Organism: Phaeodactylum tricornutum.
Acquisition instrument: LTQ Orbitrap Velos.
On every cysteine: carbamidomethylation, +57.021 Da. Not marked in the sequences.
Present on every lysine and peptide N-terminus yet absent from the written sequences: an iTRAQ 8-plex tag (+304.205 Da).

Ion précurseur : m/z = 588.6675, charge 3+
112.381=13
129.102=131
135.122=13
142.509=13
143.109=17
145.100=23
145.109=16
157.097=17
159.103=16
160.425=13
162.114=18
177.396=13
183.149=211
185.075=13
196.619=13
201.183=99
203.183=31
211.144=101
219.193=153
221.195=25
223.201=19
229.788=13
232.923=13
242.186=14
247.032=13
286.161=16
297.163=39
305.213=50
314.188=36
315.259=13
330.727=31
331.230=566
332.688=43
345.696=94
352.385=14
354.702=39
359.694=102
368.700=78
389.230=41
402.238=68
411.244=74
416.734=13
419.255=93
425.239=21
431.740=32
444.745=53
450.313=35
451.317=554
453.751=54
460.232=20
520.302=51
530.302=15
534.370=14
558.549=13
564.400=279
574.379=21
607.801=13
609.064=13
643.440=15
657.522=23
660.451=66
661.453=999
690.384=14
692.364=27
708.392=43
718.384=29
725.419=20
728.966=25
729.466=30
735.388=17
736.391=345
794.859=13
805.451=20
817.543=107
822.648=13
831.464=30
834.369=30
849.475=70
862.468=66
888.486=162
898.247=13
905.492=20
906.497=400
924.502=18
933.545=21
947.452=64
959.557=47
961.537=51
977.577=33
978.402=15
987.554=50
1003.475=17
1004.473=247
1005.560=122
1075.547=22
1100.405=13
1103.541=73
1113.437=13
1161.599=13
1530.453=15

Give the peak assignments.
mz,ion
451.317,y1 +K
564.400,y2 +L
661.453,y3 +P
331.230,y3++
817.543,y5 +GV
419.255,b1 +N
520.302,b2 +T
834.369,b4 +S[+79.9663]F
947.452,b5 +I
1004.473,b6 +G
1103.541,b7 +V
643.440,y3-H2O
736.391,b4-H3PO4
849.475,b5-H3PO4
906.497,b6-H3PO4
1005.560,b7-H3PO4
1075.547,a7
129.102,int. GV-CO
157.097,int. GV
183.149,int. PL-CO
211.144,int. PL
305.213,intact tag

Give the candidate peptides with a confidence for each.
NTS[+79.9663]FIGVPLK (prob. 98%)